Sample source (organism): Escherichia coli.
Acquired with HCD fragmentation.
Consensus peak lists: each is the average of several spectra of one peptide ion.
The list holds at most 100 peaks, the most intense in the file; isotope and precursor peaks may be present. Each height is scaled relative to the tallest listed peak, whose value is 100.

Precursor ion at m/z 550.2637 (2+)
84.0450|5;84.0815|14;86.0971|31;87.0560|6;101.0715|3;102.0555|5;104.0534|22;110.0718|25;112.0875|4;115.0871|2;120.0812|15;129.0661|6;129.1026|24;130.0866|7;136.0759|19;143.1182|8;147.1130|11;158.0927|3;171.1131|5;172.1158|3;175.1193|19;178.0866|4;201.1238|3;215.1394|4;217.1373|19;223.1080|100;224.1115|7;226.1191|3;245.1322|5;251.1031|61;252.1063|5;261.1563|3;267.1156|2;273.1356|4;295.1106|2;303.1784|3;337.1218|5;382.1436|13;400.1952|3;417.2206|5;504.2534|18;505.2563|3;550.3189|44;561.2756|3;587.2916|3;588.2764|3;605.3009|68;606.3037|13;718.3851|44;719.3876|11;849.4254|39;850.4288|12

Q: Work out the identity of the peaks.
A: 175.12 -> y1+ +R, 303.18 -> y3+ +GA, 417.22 -> y4+ +N, 504.25 -> y5+ +S, 605.30 -> y6+ +T, 718.39 -> y7+ +I, 849.43 -> y8+ +M, 251.10 -> b2+ +SY, 382.14 -> b3+ +M, 158.09 -> y1-NH3+, 400.20 -> y4-NH3+, 587.29 -> y6-H2O+, 588.28 -> y6-NH3+, 223.11 -> a2+, 101.07 -> internal GA-CO, 129.07 -> internal GA, 215.14 -> internal IT, 217.14 -> internal MI-CO, 245.13 -> internal MI, 267.12 -> internal YM-CO, 295.11 -> internal YM, 86.10 -> L/I immonium, 87.06 -> N immonium, 104.05 -> M immonium, 112.09 -> R-NH3 immonium, 136.08 -> Y immonium, 224.11 -> a2+ isotope, 252.11 -> b2+ isotope, 505.26 -> y5+ isotope, 606.30 -> y6+ isotope, 719.39 -> y7+ isotope, 850.43 -> y8+ isotope

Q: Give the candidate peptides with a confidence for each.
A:
1. SYMITSNGAR (confidence 99%)

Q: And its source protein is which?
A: Pyridoxal phosphate phosphatase YigL (yigL, P27848), residues 60 to 69.

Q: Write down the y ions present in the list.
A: y1, y3, y4, y5, y6, y7 and y8.